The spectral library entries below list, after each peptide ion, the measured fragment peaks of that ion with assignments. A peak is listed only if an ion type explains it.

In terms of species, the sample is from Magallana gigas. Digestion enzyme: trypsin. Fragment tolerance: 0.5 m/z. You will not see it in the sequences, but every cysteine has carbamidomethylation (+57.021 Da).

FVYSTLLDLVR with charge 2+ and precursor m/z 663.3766
219.17 (15) a2
247.20 (20) b2
387.32 (11) y3
410.26 (13) b3
497.22 (10) b4
502.36 (57) y4
540.47 (22) y9^2
580.36 (15) b5-H2O
615.43 (63) y5
616.43 (12) y5+i
654.31 (37) precursor-H2O^2
711.46 (28) b6
728.53 (43) y6
729.52 (9) y6+i
806.58 (20) b7-H2O
807.59 (7) b7-H2O+i
824.52 (25) b7
825.49 (7) b7+i
829.54 (27) y7
916.62 (35) y8
917.69 (10) y8+i
939.52 (10) b8
1052.56 (10) b9
1079.61 (100) y9
1080.63 (34) y9+i
1151.64 (18) b10
1152.67 (11) b10+i
ID confidence: almost certain, 99%

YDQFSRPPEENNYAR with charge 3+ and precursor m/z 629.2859
279.13 (7) b2
407.22 (9) b3
523.38 (8) y4
536.83 (39) y13^3
545.44 (31) y9^2
554.22 (9) b4
613.37 (14) a5
667.06 (85) y11^2
740.66 (100) y12^2
804.64 (51) y13^2
862.17 (17) y14^2
ID confidence: almost certain, 99%

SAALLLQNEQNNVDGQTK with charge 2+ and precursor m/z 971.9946
433.26 (39) y4
438.32 (31) b5-H2O
456.24 (32) b5
548.24 (80) y5
551.32 (22) b6-H2O
569.31 (33) b6
647.31 (31) y6
697.40 (28) b7
761.40 (52) y7
762.36 (20) y7+i
801.09 (19) y14^2
857.61 (34) y15^2
875.42 (69) y8
893.17 (25) y16^2
940.45 (42) b9
963.11 (28) precursor-H2O^2
986.41 (24) y9-NH3
1003.42 (39) y9
1068.45 (24) b10
1132.49 (46) y10
1133.44 (23) y10+i
1182.55 (20) b11
1246.49 (100) y11
1247.50 (51) y11+i
1357.55 (39) y12-NH3
1374.55 (52) y12
1375.60 (40) y12+i
1378.65 (25) b13-NH3
1395.66 (62) b13
1396.67 (48) b13+i
1487.66 (50) y13
1488.69 (27) y13+i
1510.70 (26) b14
1511.77 (22) b14+i
1695.84 (32) b16 or y15-H2O
ID confidence: almost certain, 99%